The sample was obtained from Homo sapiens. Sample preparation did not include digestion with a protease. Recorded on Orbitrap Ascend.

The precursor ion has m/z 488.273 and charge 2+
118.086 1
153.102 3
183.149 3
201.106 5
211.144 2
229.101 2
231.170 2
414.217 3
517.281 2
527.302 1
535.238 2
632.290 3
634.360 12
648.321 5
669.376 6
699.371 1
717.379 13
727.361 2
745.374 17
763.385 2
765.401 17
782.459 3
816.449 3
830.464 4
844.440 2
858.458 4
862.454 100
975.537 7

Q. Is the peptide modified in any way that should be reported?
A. No.

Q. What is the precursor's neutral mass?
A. Applying (m/z − 1.00728) × 2 yields 974.531 Da.

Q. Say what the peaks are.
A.
118.09 y(1) +V
231.17 y(2) +L
634.36 y(6)
765.40 y(7) +M
862.45 y(8) +P
211.14 b(2) +IP
527.30 b(5) +MGK
745.37 b(7) +SM
858.46 b(8) +L
844.44 y(8)-H2O
727.36 b(7)-H2O
183.15 a(2)
717.38 a(7)
830.46 a(8)
975.54 parent
201.11 PM-CO internal
229.10 PM internal
414.22 PMGK internal
632.29 PMGKSM internal

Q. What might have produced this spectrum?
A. IPMGKSMLV
Estimated confidence: 99%
Alternative assignments: none found

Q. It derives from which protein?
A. Insulin-like growth factor 2 (IGF2, P01344), residues 3 to 11.

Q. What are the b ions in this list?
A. b2, b5, b7 and b8.

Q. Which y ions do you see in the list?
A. y1, y2, y6, y7 and y8.